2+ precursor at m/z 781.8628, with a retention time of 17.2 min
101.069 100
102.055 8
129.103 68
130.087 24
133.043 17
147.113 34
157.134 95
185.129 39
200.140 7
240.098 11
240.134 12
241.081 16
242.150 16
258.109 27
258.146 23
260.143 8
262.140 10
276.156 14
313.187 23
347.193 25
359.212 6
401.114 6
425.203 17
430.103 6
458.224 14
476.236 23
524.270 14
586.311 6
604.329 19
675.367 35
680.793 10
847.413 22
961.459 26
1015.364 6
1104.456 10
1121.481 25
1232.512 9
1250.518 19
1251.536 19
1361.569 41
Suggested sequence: ALQEC(+57.02)NGDAKEAEK (99%)
Modified residues: carbamidomethylation on C5
Molecular formula: C62H103N19O26S
Calculated monoisotopic mass: 1561.7042 Da
Precursor error: +4.4 ppm
Matched intensity: 75%
Bond coverage: 11 of 13
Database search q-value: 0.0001
Protein match: Elongation factor Ts (tsf, A0AA87TEG1)
Position in protein: 25-38
Order not shown by the fragments: A1-L2, G7-D8
Fragment annotation:
101.069 100 ?
102.055 8 immonium E
129.103 68 y1-H2O+
130.087 24 y1-NH3+
133.043 17 immonium C(cam)
147.113 34 y1+
157.134 95 a2+
185.129 39 b2+
200.140 7 internal AK
240.098 11 internal QE-H2O
240.134 12 ?
241.081 16 ?
242.150 16 internal LQ
258.109 27 internal QE
258.146 23 y2-H2O+
260.143 8 ?
262.140 10 ?
276.156 14 y2+
313.187 23 b3+
347.193 25 y3+
359.212 6 ?
401.114 6 ?
425.203 17 b4-NH3+
430.103 6 ?
458.224 14 y4-H2O+
476.236 23 y4+
524.270 14 ?
586.311 6 ?
604.329 19 y5+
675.367 35 y6+
680.793 10 y12-H2O++
847.413 22 y8+
961.459 26 y9+
1015.364 6 ?
1104.456 10 y10-NH3+
1121.481 25 y10+
1232.512 9 y11-H2O+
1250.518 19 ?
1251.536 19 ?
1361.569 41 y12-NH3+

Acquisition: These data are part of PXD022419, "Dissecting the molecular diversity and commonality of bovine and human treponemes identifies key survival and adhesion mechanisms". The sample: organism: Treponema sp. T19; material: cell pellet. The proteins had been digested by trypsin. What were the spectra measured on? Q Exactive.